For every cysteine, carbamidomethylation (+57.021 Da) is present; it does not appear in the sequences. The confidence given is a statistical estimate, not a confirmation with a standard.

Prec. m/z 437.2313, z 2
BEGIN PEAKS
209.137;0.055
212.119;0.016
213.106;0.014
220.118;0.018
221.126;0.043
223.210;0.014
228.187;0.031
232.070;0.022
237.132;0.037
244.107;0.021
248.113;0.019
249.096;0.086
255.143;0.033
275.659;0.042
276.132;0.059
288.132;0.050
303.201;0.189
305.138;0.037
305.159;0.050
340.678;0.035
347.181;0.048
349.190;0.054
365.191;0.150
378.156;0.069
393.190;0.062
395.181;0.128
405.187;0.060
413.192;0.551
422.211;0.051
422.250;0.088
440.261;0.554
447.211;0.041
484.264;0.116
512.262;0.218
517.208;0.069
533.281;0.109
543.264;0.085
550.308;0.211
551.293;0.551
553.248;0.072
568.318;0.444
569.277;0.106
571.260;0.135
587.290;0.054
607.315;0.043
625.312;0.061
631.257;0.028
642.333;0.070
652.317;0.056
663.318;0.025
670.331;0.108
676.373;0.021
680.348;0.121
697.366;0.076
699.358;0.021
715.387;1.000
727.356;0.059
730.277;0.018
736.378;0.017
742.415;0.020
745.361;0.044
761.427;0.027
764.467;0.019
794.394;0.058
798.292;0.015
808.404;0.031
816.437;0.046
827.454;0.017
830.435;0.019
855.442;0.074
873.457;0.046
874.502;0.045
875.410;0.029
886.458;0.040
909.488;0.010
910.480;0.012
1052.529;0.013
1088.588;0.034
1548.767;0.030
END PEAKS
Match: GTFQHVGK
Probability correct: 99%
Calculated mass: 872.4505 Da; Explained intensity: 65%; Bonds covered: 7 of 7; Species: Mus musculus; Observed mass: 872.448 Da; Specificity: one end was not made by the enzyme; Residues whose order the peaks leave open: none
Ion assignments:
m/z 715.39: y6
m/z 440.26: y4
m/z 413.19: int. FQH
m/z 551.29: y5-NH3
m/z 568.32: y5
m/z 512.26: int. FQHV
m/z 303.20: y3
m/z 365.19: int. QHV
m/z 571.26: b5
m/z 670.33: b6
m/z 422.25: y4-H2O
m/z 543.26: a5
m/z 553.25: b5-H2O
m/z 642.33: a6
m/z 727.36: b7
m/z 276.13: int. FQ
m/z 652.32: b6-H2O
m/z 209.14: int. HV-CO
m/z 422.21: int. QHVG
m/z 288.13: b3-H2O
m/z 816.44: y7
m/z 873.46: precursor
m/z 237.13: int. HV
m/z 699.36: a7
m/z 212.12: y4-NH3++

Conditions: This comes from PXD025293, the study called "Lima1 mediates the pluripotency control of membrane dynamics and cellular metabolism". This sample is of Mus musculus origin. Sample details: treatment: proximity-dependent biotinylation of Lima1 interactors; extract: anti-biotin antibody enrichment of biotinylated peptides. Protease: trypsin. Tandem mass spectra were obtained on timsTOF Pro. Multiply charged fragments may be listed at their singly charged m/z, since the data were charge-deconvoluted.